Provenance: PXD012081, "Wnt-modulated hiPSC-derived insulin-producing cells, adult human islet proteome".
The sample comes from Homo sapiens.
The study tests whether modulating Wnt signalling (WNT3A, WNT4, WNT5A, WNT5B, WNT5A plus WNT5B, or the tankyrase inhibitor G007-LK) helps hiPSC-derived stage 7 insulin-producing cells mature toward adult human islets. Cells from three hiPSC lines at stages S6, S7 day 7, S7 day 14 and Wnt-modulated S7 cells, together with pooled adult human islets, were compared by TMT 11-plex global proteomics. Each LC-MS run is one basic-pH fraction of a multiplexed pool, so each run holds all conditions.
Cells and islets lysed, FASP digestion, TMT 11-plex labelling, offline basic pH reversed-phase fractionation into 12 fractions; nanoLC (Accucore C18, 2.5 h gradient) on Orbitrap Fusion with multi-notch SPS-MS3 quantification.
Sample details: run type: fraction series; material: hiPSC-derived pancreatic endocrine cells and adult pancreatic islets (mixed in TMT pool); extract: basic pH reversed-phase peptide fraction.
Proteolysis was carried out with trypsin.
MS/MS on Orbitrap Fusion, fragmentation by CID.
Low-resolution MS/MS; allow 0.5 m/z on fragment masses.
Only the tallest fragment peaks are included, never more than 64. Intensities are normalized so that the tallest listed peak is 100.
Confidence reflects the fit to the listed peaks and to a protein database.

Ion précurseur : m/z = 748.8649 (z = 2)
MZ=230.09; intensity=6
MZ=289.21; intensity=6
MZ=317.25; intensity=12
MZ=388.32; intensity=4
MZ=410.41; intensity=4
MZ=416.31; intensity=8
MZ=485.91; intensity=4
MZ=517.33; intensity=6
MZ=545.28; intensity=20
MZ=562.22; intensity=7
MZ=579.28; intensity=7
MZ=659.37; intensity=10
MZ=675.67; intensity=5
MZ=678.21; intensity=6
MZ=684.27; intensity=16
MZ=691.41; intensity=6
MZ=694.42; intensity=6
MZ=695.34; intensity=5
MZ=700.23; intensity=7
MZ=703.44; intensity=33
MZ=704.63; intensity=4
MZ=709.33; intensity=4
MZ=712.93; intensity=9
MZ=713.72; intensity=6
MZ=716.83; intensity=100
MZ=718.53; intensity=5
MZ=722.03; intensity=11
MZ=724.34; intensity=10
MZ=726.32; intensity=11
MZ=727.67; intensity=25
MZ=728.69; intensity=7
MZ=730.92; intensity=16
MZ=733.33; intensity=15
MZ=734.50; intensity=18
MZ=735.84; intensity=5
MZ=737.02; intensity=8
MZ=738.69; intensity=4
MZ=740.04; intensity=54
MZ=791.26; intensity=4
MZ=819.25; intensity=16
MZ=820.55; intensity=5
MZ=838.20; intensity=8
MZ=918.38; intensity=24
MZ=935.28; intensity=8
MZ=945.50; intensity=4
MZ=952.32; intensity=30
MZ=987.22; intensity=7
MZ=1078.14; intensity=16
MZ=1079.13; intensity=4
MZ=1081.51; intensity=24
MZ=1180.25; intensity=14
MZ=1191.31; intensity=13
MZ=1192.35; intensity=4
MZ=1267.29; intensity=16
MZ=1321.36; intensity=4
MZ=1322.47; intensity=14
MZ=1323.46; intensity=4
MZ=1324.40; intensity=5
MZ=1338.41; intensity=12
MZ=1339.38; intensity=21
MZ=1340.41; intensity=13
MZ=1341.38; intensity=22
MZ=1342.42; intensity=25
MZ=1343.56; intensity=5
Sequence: (+229.16)-SVENC(+57.02)VC(+57.02)IMR [99%]
Modified residues: a TMT 6/10/11-plex tag on the N-terminus, carbamidomethylation on C5 and carbamidomethylation on C7
Elemental formula: C57[13C]4H106N17[15N]O19S3
Calculated monoisotopic mass: 1495.7148 Da
Precursor mass error: +0.3 ppm
Protein's organism: Homo sapiens
Order not fixed by the main ion series: none
Fragment ions:
- b1, 317.25
- a2, 388.32
- b2, 416.31
- a3, 517.33
- b3, 545.28
- y4-NH3, 562.22
- y4, 579.28
- b4, 659.37
- y5, 678.21
- prec-H2O++, 740.04
- a5, 791.26
- b5, 819.25
- y6, 838.20
- b6, 918.38
- y7-NH3, 935.28
- y7, 952.32
- b7, 1078.14
- b7 isotope, 1079.13
- y8, 1081.51
- y9, 1180.25
- b8, 1191.31
- b8 isotope, 1192.35
- b9, 1322.47
- b9 isotope, 1323.46